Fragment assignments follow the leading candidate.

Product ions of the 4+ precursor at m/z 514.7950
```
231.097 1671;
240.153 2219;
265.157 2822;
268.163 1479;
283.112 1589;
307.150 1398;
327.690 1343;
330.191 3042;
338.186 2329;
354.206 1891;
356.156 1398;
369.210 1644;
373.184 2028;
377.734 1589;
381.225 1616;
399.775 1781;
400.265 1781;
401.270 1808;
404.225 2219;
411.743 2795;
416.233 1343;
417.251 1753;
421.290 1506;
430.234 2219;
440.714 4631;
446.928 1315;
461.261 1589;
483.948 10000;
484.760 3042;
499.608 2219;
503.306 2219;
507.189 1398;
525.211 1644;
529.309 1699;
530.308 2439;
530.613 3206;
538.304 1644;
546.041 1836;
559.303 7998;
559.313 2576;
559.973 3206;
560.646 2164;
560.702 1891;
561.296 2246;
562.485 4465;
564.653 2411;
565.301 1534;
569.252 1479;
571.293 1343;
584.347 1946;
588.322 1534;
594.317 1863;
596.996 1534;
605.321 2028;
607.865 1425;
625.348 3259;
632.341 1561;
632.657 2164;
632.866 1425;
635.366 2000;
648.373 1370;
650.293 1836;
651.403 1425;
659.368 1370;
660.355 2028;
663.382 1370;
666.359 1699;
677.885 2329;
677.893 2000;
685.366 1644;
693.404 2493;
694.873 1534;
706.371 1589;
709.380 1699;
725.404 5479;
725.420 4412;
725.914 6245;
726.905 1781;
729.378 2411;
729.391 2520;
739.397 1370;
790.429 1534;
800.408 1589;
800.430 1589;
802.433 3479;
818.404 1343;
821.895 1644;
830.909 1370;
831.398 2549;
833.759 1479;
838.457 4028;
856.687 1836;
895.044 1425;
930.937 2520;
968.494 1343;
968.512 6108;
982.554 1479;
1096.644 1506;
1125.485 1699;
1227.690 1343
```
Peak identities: 400.265 (y3), 529.309 (y4), 265.157 (y4++), 729.391 (y6), 800.430 (y7), 968.512 (y9), 484.760 (y9++), 725.420 (y13++), 483.948 (y13+++), 838.457 (y15++), 559.313 (y15+++), 596.996 (y16+++), 268.163 (b3), 584.347 (b11-H2O++), 569.252 (internal-PAAAEE)
Ranking:
  GPLLPEPKQKPAAAEEKRP	90%
Chemical formula: C92H154N26O27 | Monoisotopic mass: 2055.1477 Da | Intensity explained: 21% | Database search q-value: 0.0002 | Species: Mus musculus | Precursor neutral mass: 2055.151 Da

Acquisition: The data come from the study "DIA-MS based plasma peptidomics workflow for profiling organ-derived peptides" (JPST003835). The sample comes from Mus musculus. The sample: material: kidney; extract: endogenous peptide extract. No enzymatic digestion preceded the measurement of these peptides. The instrument used was timsTOF HT.